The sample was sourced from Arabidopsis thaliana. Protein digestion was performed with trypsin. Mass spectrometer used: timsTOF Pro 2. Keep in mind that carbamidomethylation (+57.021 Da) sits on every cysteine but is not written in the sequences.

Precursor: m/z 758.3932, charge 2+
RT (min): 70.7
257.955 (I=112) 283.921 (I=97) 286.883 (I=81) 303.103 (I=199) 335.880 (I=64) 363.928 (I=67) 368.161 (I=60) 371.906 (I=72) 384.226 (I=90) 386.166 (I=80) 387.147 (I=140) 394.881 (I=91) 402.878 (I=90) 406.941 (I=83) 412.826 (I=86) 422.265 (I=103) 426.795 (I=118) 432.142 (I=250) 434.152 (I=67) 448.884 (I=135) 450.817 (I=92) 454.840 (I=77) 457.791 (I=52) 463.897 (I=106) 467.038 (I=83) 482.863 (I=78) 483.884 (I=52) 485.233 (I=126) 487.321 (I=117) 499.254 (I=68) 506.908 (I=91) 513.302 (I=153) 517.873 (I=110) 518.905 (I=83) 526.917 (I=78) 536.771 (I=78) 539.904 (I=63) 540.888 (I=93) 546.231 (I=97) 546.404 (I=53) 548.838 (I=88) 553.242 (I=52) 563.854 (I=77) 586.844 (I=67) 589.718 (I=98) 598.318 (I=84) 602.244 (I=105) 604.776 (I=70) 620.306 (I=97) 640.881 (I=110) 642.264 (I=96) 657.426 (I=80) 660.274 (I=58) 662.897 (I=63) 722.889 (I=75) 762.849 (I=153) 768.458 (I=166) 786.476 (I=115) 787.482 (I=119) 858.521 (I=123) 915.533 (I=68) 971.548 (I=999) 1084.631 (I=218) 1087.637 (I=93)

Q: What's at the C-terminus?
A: The residue is lysine (K).

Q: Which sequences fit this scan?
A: (ac)-MEEIGGAEAVINLK 99%

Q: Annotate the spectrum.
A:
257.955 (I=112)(unassigned) 283.921 (I=97)(unassigned) 286.883 (I=81)(unassigned) 303.103 (I=199)(b2+) 335.880 (I=64)(unassigned) 363.928 (I=67)(unassigned) 368.161 (I=60)(unassigned) 371.906 (I=72)(unassigned) 384.226 (I=90)(unassigned) 386.166 (I=80)(unassigned) 387.147 (I=140)(unassigned) 394.881 (I=91)(unassigned) 402.878 (I=90)(unassigned) 406.941 (I=83)(unassigned) 412.826 (I=86)(unassigned) 422.265 (I=103)(unassigned) 426.795 (I=118)(unassigned) 432.142 (I=250)(b3+) 434.152 (I=67)(unassigned) 448.884 (I=135)(unassigned) 450.817 (I=92)(unassigned) 454.840 (I=77)(unassigned) 457.791 (I=52)(unassigned) 463.897 (I=106)(unassigned) 467.038 (I=83)(unassigned) 482.863 (I=78)(unassigned) 483.884 (I=52)(unassigned) 485.233 (I=126)(unassigned) 487.321 (I=117)(y4+) 499.254 (I=68)(unassigned) 506.908 (I=91)(unassigned) 513.302 (I=153)(unassigned) 517.873 (I=110)(unassigned) 518.905 (I=83)(unassigned) 526.917 (I=78)(unassigned) 536.771 (I=78)(unassigned) 539.904 (I=63)(unassigned) 540.888 (I=93)(unassigned) 546.231 (I=97)(unassigned) 546.404 (I=53)(unassigned) 548.838 (I=88)(unassigned) 553.242 (I=52)(unassigned) 563.854 (I=77)(unassigned) 586.844 (I=67)(unassigned) 589.718 (I=98)(unassigned) 598.318 (I=84)(unassigned) 602.244 (I=105)(b5+) 604.776 (I=70)(unassigned) 620.306 (I=97)(unassigned) 640.881 (I=110)(unassigned) 642.264 (I=96)(unassigned) 657.426 (I=80)(y6+) 660.274 (I=58)(unassigned) 662.897 (I=63)(unassigned) 722.889 (I=75)(unassigned) 762.849 (I=153)(unassigned) 768.458 (I=166)(y7-H2O+) 786.476 (I=115)(y7+) 787.482 (I=119)(unassigned) 858.521 (I=123)(unassigned) 915.533 (I=68)(unassigned) 971.548 (I=999)(y10+) 1084.631 (I=218)(y11+) 1087.637 (I=93)(unassigned)

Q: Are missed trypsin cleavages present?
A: None.

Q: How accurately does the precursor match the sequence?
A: The theoretical m/z is 758.3898, which gives an error of +4.5 ppm.